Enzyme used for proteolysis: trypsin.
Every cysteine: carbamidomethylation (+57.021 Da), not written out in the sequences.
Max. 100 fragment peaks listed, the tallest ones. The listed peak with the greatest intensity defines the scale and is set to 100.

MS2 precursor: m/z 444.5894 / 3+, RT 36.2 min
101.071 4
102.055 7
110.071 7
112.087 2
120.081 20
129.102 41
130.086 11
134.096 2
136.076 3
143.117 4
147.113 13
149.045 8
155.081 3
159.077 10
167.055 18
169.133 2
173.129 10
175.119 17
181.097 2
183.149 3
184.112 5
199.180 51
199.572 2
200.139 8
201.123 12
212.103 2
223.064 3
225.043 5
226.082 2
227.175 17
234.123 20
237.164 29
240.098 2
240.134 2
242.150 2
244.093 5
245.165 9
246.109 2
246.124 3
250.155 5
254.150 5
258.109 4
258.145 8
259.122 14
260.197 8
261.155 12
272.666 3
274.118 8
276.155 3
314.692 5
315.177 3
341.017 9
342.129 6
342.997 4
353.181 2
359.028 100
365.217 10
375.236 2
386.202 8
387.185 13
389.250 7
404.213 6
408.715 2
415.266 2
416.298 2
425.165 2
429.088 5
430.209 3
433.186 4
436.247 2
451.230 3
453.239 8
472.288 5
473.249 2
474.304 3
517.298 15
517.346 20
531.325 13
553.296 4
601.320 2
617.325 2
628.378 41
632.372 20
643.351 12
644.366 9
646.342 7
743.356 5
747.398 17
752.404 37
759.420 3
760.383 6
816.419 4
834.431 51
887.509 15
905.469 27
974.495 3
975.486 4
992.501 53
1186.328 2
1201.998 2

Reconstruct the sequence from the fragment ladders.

The precursor's neutral mass is 1330.746 Da, given m/z 444.5894 and charge 3+.

Stepping through the y ions from the C-terminus, beginning from water plus a proton (19.018):
y1 175.119: +156.101 = R
y3 389.250: +214.131 = a gap (could be L/I + T, in either order)
y4 517.346: +128.096 = K
y5 632.372: +115.026 = D
y6 747.398: +115.026 = D
y7 834.431: +87.033 = S
y8 905.469: +71.038 = A
y9 992.501: +87.032 = S
Subtract the last y ion from the whole peptide (MH+): 339.25 = a stretch that the mass alone does not identify

These singly charged ions give only part of the sequence: [gap 339.25]SASDDK[gap 214.131]R.

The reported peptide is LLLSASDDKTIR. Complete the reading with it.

The gap of 339.25 is LLL, calculated 339.252.
The gap of 214.131 is TI, calculated 214.132.
Peptide mass: 1330.746 Da (calculated).

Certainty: high
Labelled peaks: 112.087: imm R-17, 175.119: y1, 199.180: a2, 227.175: b2, 246.109: int(SAS), 389.250: y3, 408.715: y7-18^2, 453.239: y8^2, 517.346: y4, 553.296: y10^2, 601.320: y11-17^2, 632.372: y5, 747.398: y6, 816.419: y7-18, 834.431: y7, 905.469: y8, 974.495: y9-18, 992.501: y9